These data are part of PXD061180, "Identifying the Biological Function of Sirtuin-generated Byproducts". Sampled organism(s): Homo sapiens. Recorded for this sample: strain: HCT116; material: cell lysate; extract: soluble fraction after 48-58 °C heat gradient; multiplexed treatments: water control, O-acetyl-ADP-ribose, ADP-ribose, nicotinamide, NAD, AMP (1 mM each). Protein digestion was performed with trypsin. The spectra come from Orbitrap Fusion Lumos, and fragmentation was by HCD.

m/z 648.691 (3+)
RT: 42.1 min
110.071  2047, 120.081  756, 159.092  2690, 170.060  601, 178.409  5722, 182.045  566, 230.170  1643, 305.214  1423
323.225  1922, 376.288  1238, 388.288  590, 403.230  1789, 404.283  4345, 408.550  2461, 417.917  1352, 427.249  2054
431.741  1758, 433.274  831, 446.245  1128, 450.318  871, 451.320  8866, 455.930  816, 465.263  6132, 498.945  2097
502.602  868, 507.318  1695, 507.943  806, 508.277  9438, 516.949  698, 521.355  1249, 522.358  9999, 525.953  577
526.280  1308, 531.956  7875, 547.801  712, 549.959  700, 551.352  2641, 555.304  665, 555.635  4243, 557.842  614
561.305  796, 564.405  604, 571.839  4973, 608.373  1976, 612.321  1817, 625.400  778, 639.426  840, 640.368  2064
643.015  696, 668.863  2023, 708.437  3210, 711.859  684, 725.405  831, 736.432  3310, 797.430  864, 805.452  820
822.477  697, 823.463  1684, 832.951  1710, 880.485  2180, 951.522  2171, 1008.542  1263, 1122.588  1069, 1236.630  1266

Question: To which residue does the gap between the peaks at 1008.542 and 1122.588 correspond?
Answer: Gap 114.046: asparagine (N), residue mass 114.043.

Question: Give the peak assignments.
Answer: y1 +K[TMTpro] 451.320, y2 +A 522.358, y3 +W 708.437, y4 +N 822.477, y8++ 561.305, b1 +[TMTpro]-V 404.283, b2 +F 551.352, b3 +G 608.373, b4 +Q 736.432, b5 +S 823.463, b6 +G 880.485, b7 +A 951.522, b8 +G 1008.542, b9 +N 1122.588, b10 +N 1236.630, y4-NH3++ 403.230, b5-H2O 805.452, a1 376.288, p-NH3+++ 643.015, imm F 120.081, imm W 159.092, whole tag 305.214

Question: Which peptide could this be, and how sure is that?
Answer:
#1 [TMTpro]-VFGQSGAGNNWAK[TMTpro], probability 99%

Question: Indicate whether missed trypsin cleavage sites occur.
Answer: None were missed.

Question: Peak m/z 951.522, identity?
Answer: The ion b7 accounts for m/z 951.522: the first 7 residues (VFGQSGA), charge 1+.

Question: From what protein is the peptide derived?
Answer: Tubulin beta-4A chain (TUBB4A, P04350), residues 91 to 103; the same sequence is also encoded elsewhere (other genes: 4).

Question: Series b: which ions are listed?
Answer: b1, b2, b3, b4, b5, b6, b7, b8, b9 and b10.